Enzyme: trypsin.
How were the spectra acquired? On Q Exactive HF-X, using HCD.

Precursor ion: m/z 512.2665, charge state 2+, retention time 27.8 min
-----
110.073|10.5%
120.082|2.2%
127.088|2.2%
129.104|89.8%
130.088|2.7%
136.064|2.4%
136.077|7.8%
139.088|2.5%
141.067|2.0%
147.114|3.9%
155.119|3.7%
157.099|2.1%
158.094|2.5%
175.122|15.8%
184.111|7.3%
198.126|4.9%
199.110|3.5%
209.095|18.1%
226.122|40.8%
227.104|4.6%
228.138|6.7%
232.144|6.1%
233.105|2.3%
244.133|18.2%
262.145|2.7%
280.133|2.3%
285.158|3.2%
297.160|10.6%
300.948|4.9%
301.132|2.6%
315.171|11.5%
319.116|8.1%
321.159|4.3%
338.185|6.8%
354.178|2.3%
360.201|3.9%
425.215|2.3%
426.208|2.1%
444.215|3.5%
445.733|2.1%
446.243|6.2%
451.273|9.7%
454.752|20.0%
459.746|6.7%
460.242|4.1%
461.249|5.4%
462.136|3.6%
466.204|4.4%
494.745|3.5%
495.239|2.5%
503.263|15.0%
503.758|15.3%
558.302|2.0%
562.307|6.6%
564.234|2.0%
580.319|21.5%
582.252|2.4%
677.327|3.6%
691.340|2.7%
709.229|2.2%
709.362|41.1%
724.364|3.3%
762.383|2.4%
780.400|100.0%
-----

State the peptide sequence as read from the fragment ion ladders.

Neutral mass 1022.518 Da (precursor m/z 512.2665, 2+).

For the y series, read from the C-terminus and start from water plus a proton (19.018):
y1 175.122: +156.104 = R
y2 338.185: +163.063 = Y
y3 451.273: +113.088 = L/I
y4 580.319: +129.046 = E
y5 709.362: +129.043 = E
y6 780.400: +71.038 = A
MH+ exceeds the last y ion by 243.13, corresponding to a mass that would fit D + K, or R + S

With a proton (1.007) as the starting point, the b ladder from the N-terminus reads:
b2 244.133: +243.126 = a mass that would fit D + K, or R + S
b3 315.171: +71.038 = A
b4 444.215: +129.044 = E

These singly charged ions give only part of the sequence: [243.126 Da]AEELYR. Leu and Ile weigh the same, so both are written L.

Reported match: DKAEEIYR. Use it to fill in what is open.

DK accounts for the 243.126 gap (calc. 243.122).
Whole peptide: calculated 1022.503 Da, measured 1022.518.

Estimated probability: 0.99
Fragment annotation: 175.122 (y1); 338.185 (y2); 451.273 (y3); 580.319 (y4); 709.362 (y5); 780.400 (y6); 454.752 (y7++); 244.133 (b2); 315.171 (b3); 444.215 (b4); 158.094 (y1-NH3); 321.159 (y2-NH3); 562.307 (y4-H2O); 762.383 (y6-H2O); 446.243 (y7-NH3++); 226.122 (b2-H2O); 227.104 (b2-NH3); 297.160 (b3-H2O); 426.208 (b4-H2O); 503.263 (precursor-H2O++); 503.758 (precursor-NH3++); 136.077 (imm(Y))